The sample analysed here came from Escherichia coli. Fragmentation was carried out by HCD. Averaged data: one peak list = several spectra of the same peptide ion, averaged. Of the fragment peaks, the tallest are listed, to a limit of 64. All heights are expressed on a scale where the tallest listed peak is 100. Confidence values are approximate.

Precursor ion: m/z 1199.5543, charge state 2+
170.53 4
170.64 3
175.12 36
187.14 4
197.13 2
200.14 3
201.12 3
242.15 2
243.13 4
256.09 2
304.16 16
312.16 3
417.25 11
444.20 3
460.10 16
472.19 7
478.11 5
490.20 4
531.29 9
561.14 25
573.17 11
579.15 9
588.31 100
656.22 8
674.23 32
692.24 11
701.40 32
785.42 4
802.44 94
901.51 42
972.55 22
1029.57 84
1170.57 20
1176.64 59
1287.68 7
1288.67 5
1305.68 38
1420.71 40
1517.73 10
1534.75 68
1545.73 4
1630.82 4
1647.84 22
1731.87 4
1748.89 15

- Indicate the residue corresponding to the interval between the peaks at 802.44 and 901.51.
  A difference of 99.07 is observed; it matches valine (V), residue mass 99.07.

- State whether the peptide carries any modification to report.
  Yes. Mods: carbamidomethylation on C2.

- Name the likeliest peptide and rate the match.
  LC[+57.0215]EGSCTLNDEFGAVTIGNIER
Estimated confidence: 98%
Not ruled out: none found

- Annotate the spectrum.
  175.12 -> y1 +R, 304.16 -> y2 +E, 417.25 -> y3 +I, 531.29 -> y4 +N, 588.31 -> y5 +G, 701.40 -> y6 +I, 802.44 -> y7 +T, 901.51 -> y8 +V, 972.55 -> y9 +A, 1029.57 -> y10 +G, 1176.64 -> y11 +F, 1305.68 -> y12 +E, 1420.71 -> y13 +D, 1534.75 -> y14 +N, 1647.84 -> y15 +L, 1748.89 -> y16 +T, 785.42 -> y7-17, 1287.68 -> y12-18, 1288.67 -> y12-17, 1517.73 -> y14-17, 1630.82 -> y15-17, 1731.87 -> y16-17, 201.12 -> internal VT, 243.13 -> internal IE, 444.20 -> internal TLND